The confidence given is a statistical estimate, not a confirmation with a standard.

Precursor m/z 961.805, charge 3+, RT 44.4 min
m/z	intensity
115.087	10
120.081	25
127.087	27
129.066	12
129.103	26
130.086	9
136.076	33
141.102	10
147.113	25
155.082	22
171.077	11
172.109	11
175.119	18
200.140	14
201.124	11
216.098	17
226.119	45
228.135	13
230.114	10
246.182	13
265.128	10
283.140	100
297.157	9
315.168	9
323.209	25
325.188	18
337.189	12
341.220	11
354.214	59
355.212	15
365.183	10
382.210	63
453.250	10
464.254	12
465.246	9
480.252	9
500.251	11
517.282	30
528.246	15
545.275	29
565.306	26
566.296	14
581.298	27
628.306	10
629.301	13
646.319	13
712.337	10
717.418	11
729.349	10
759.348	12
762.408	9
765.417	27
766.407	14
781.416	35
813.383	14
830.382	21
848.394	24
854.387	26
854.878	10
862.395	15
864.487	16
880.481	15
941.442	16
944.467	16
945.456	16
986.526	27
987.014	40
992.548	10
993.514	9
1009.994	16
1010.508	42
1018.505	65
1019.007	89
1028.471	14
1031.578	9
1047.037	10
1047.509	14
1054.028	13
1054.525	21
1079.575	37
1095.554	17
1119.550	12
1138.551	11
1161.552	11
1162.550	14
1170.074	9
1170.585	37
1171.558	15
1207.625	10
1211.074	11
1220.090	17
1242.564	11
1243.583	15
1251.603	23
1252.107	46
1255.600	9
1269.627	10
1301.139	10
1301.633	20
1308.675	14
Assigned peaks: y1 147.113; y2 246.182; y10 1095.554; y18++ 1018.505; y19++ 1054.028; y20++ 1119.550; y21++ 1170.074; y22++ 1251.603; y23++ 1301.139; b2 155.082; b3 283.140; b4 382.210; b5 545.275; b6 646.319; b8 848.394; b9 945.456; b11 1170.585; y1-H2O 129.103; y1-NH3 130.086; y18-NH3++ 1009.994; y21-NH3++ 1161.552; y22-H2O++ 1242.564; b3-H2O 265.128; b4-NH3 365.183; b5-NH3 528.246; b6-H2O 628.306; b6-NH3 629.301; b7-H2O 759.348; b8-H2O 830.382; a2 127.087; a4 354.214; a5 517.282; internal SQV-H2O 297.157; internal SQV 315.168; internal PPK 323.209; internal PQV 325.188; internal PPKEE 581.298; internal PPKEEM 712.337; Imm-Y 136.076; y18++ M+1 1019.007; y19++ M+1 1054.525; y22++ M+1 1252.107; y23++ M+1 1301.633
Ranking:
#1 GPQVYTMAPPKEEMTQSQVSITCMVK, probability 0.90
PTMs: none
Molecular formula: C123H203N31O40S4
Intensity explained: 54%

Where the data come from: Sample source (organism): Homo sapiens. The sample: strain: BT-549; material: cells; genotype: Flag-STING expression; treatment: anti-Flag immunoprecipitation. Digested with trypsin. Instrument and fragmentation method: LTQ Orbitrap Elite, HCD.